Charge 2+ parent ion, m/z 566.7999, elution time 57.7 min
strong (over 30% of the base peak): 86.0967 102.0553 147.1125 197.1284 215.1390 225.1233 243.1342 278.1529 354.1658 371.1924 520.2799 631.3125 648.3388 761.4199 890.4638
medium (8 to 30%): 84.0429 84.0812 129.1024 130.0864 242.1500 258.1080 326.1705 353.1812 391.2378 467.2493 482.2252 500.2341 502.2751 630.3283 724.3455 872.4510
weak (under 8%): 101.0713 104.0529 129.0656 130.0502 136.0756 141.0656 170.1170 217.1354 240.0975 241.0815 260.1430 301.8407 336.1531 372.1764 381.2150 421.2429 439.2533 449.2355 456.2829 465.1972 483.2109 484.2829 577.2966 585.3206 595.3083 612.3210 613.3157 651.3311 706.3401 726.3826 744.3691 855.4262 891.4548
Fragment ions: y(1) +K 147.1125; y(2) +M 278.1529; y(3) +I 391.2378; y(4) +E 520.2799; y(5) +Q 648.3388; y(6) +L 761.4199; y(6)^2 381.2150; y(7) +E 890.4638; y(8)^2 +L 502.2751; b(2) +EL 243.1342; b(3) +E 372.1764; b(5) +LQ 613.3157; y(1)-H2O 129.1024; y(1)-NH3 130.0864; y(2)-H2O 260.1430; y(5)-H2O 630.3283; y(5)-NH3 631.3125; y(7)-H2O 872.4510; b(2)-H2O 225.1233; b(3)-H2O 354.1658; b(4)-H2O 467.2493; b(5)-H2O 595.3083; b(6)-H2O 724.3455; a(1) 102.0553; a(2) 215.1390; a(5) 585.3206; internal QE-H2O 240.0975; internal LQ 242.1500; internal QE 258.1080; internal ELQ-H2O 353.1812; internal ELQ 371.1924; internal ELQE 500.2341; imm. E-H2O 84.0429; imm. K-NH3 84.0812; imm. L/I 86.0967; imm. Q 101.0713; imm. M 104.0529
Top hit: ELELQEIMK, probability 0.99
Modified residues: none
Theoretical neutral mass: 1131.5846 Da
Error: +0.6 ppm
Backbone bonds with an ion: 8 of 8
Organism: Sordaria macrospora
Neutral mass: 1131.585 Da
Peptide ends: one end was not made by the enzyme
Order taken from the database: none

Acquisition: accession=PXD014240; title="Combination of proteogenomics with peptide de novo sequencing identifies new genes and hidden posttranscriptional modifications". The sample analysed here came from Sordaria macrospora. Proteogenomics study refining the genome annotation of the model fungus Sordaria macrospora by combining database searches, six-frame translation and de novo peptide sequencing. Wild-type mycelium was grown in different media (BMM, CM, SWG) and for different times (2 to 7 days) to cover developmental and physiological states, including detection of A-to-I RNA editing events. Sample details: strain: R19027 (wild type); genotype: wild type; genome: PRJNA391581; material: mycelium; time: 7 days; medium: BMM liquid medium; method: trypsin digestion, pH 8. Proteins were proteolysed with trypsin.